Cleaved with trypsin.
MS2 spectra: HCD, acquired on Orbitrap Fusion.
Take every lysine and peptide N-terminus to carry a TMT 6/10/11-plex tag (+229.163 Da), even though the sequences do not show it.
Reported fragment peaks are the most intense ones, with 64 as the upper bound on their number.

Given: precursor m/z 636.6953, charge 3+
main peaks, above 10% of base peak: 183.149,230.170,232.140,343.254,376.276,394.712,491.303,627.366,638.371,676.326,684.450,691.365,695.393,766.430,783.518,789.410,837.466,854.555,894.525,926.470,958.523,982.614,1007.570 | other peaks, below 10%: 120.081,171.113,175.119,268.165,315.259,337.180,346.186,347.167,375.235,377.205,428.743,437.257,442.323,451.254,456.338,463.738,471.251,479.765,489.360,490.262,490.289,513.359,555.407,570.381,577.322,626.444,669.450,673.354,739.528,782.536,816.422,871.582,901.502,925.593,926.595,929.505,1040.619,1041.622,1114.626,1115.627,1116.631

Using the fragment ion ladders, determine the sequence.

Precursor (3+) at m/z 636.6953: neutral mass 1907.064 Da.

y series (read from the C-terminus; start 19.018, water plus a proton):
y1 376.276: +357.258 = K(+229.16)
y2 491.303: +115.027 = D
y3 638.371: +147.068 = F
y4 695.393: +57.022 = G
y5 766.430: +71.037 = A
y6 837.466: +71.036 = A
y8 1007.570: +170.104 = possibly A + V, or G + L/I
From the final y ion to the whole peptide (MH+): 900.50 = an open gap

Reading the b ions from the N-terminus, with a proton (1.007) as the start:
b1 377.205: +376.198 = M(+15.99) with the terminal +229.16
b2 490.289: +113.084 = L/I
b3 577.322: +87.033 = S
b4 691.365: +114.043 = N
b6 901.502: +210.137 = possibly L/I + P
b7 958.523: +57.021 = G

Given the precursor mass, the b ion at 958.523 and the y ion at 837.466 break bonds that are 113.09 apart: L/I

Result: M(+15.99)LSN[210.137 Da]GLAAGFDK, incomplete where a mass is shown. L stands for leucine or isoleucine, which have the same mass.

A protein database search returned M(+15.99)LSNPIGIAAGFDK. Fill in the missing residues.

PI accounts for the 210.137 gap (calc. 210.137).
Peptide mass: 1907.059 Da (calculated).

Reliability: almost certain
Fragment annotation: immonium F 120.08, int(IG) 171.11, tag ion 230.17, int(PIG) 268.17, y1 376.28, b1 377.21, b2 490.29, y2 491.30, b3 577.32, b4-CH4SO 627.37, y3 638.37, b4-H2O 673.35, b4 691.37, y4 695.39, y5 766.43, y6 837.47, b7-CH4SO 894.53, b6 901.50, b7 958.52, y8 1007.57